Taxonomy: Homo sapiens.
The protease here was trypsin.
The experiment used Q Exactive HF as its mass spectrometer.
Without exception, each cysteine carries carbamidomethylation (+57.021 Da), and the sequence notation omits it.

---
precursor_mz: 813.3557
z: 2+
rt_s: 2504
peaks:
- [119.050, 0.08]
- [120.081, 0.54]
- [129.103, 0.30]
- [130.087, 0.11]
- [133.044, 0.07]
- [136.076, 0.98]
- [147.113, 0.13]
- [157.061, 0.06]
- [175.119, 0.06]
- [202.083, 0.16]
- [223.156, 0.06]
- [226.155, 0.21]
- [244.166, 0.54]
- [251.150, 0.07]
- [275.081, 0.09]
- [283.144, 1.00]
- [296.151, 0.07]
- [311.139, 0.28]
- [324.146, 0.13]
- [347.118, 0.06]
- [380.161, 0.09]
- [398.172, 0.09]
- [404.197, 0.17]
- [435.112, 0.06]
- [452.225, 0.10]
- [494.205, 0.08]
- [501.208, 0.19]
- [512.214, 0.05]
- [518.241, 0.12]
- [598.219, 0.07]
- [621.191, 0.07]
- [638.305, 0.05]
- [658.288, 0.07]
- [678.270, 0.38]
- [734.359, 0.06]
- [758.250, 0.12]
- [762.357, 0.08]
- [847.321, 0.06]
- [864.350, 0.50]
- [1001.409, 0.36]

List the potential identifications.
YFSNIHWCNCPK
Posterior probability: 0.99
Other contenders: nothing close

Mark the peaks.
147.11 -> y1 | 244.17 -> y2 | 404.20 -> y3 | 518.24 -> y4 | 678.27 -> y5 | 864.35 -> y6 | 1001.41 -> y7 | 501.21 -> y7++ | 658.29 -> y10++ | 311.14 -> b2 | 398.17 -> b3 | 512.21 -> b4 | 762.36 -> b6 | 129.10 -> y1-H2O | 130.09 -> y1-NH3 | 226.16 -> y2-H2O | 847.32 -> y6-NH3 | 380.16 -> b3-H2O | 494.21 -> b4-H2O | 283.14 -> a2 | 734.36 -> a6 | 202.08 -> int(SN) | 223.16 -> int(IH-CO) | 251.15 -> int(IH) | 275.08 -> int(CN) | 296.15 -> int(HW-CO) | 324.15 -> int(HW) | 347.12 -> int(WC) | 435.11 -> int(CNC) | 452.23 -> int(SNIH) | 598.22 -> int(HWCN) | 621.19 -> int(WCNC) | 120.08 -> imm(F) | 133.04 -> imm(C(cam)) | 136.08 -> imm(Y)

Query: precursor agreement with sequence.
m/z (calc) = 813.3530; error = +3.3 ppm.

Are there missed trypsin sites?
Count: 0.

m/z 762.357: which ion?
The peak at m/z 762.357 belongs to b6, i.e. the first 6 residues (YFSNIH), charge 1+.

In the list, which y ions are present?
y1, y2, y3, y4, y5, y6, y7 and y10.